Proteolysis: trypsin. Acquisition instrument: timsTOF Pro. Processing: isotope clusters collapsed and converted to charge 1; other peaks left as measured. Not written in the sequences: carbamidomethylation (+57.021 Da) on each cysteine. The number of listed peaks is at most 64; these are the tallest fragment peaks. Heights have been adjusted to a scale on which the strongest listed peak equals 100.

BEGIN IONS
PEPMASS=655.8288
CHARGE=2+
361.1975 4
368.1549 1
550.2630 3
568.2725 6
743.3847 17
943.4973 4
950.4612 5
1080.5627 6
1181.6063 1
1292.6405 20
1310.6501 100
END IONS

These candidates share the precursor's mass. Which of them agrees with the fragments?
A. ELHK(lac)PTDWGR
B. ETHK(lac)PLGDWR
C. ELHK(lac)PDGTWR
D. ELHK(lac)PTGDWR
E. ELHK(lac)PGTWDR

Answer B: ETHK(lac)PLGDWR. The b and y ions that match come to 1 for A, 8 for B, 3 for C, 3 for D and 1 for E.

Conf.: 90%
Labelled peaks: 361.1975 y(2), 743.3847 y(6), 943.4973 y(7), 1080.5627 y(8), 1181.6063 y(9), 368.1549 b(3), 568.2725 b(4), 950.4612 b(8), 550.2630 b(4)-18, 1310.6501 precursor